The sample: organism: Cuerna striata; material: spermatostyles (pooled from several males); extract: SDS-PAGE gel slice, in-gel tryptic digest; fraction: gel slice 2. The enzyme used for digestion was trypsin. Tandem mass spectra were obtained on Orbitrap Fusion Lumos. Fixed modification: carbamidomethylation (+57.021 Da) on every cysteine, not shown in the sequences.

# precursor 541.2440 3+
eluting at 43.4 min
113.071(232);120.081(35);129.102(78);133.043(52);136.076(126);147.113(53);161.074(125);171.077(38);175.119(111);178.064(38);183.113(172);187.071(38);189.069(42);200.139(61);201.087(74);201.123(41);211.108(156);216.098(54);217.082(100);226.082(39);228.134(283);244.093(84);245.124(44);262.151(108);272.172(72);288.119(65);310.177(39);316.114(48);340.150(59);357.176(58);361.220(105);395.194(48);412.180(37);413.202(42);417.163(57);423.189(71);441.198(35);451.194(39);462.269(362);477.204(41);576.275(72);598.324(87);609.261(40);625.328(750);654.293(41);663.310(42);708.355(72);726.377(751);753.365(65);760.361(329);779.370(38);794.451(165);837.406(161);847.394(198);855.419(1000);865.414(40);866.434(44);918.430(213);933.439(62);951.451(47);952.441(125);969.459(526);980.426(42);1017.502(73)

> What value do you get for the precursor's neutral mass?
Subtract 1.00728 from the m/z and multiply the result by 3: 1620.710 Da.

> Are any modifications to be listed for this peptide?
None.

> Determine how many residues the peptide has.
It contains 15 residues.

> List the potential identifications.
#1 GMTDAEVASPSHEYK, probability 99%

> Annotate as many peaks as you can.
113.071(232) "?";120.081(35) "?";129.102(78) "y1-H2O";133.043(52) "?";136.076(126) "Imm-Y";147.113(53) "y1";161.074(125) "a2";171.077(38) "?";175.119(111) "?";178.064(38) "?";183.113(172) "?";187.071(38) "?";189.069(42) "b2";200.139(61) "?";201.087(74) "?";201.123(41) "?";211.108(156) "y3-H2O^2";216.098(54) "?";217.082(100) "?";226.082(39) "?";228.134(283) "?";244.093(84) "?";245.124(44) "?";262.151(108) "?";272.172(72) "?";288.119(65) "?";310.177(39) "y2";316.114(48) "?";340.150(59) "?";357.176(58) "?";361.220(105) "?";395.194(48) "?";412.180(37) "?";413.202(42) "?";417.163(57) "?";423.189(71) "?";441.198(35) "?";451.194(39) "?";462.269(362) "?";477.204(41) "?";576.275(72) "y4";598.324(87) "?";609.261(40) "?";625.328(750) "?";654.293(41) "?";663.310(42) "y5";708.355(72) "?";726.377(751) "?";753.365(65) "?";760.361(329) "y6";779.370(38) "?";794.451(165) "?";837.406(161) "?";847.394(198) "y7";855.419(1000) "?";865.414(40) "?";866.434(44) "?";918.430(213) "y8";933.439(62) "?";951.451(47) "?";952.441(125) "?";969.459(526) "?";980.426(42) "?";1017.502(73) "y9"
Probable second peptide in the scan: LNETYTVSR [z=2] - y1 175.119, b2 228.134, y2 262.151, b3 357.176, y3 361.220, y4 462.269, y5 625.328, y6 726.377, y7 855.419, y8 969.459